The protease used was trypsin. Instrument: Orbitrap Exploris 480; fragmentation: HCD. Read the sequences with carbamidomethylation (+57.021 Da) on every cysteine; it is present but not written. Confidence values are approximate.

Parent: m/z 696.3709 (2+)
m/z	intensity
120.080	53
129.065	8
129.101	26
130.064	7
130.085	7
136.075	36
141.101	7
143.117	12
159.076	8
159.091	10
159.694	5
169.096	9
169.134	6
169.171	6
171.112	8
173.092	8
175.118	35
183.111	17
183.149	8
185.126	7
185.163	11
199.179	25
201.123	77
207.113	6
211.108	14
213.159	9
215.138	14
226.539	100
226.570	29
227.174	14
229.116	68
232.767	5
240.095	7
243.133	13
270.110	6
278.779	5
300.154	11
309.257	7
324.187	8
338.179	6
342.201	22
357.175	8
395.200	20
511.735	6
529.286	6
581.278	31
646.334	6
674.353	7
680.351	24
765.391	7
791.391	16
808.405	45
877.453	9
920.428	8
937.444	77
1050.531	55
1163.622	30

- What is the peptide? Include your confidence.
  EVLLEQVWGYR (99%)

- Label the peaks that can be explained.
  136.08 [imm(Y)], 159.09 [imm(W)], 175.12 [y1], 185.16 [internal VL-CO], 199.18 [internal LL-CO], 201.12 [a2], 211.11 [b2-H2O], 213.16 [internal VL], 215.14 [internal LE-CO], 227.17 [internal LL], 229.12 [b2], 243.13 [internal LE], 324.19 [b3-H2O], 338.18 [y2], 342.20 [b3], 357.18 [internal EQV], 395.20 [y3], 581.28 [y4], 680.35 [y5], 808.41 [y6], 920.43 [y7-NH3], 937.44 [y7], 1050.53 [y8], 1163.62 [y9]

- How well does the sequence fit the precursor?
  Calculated m/z 696.3695 implies an error of +2.0 ppm.

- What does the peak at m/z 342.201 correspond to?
  mz=342.201; ion=b3; description=the first 3 residues (EVL), charge 1+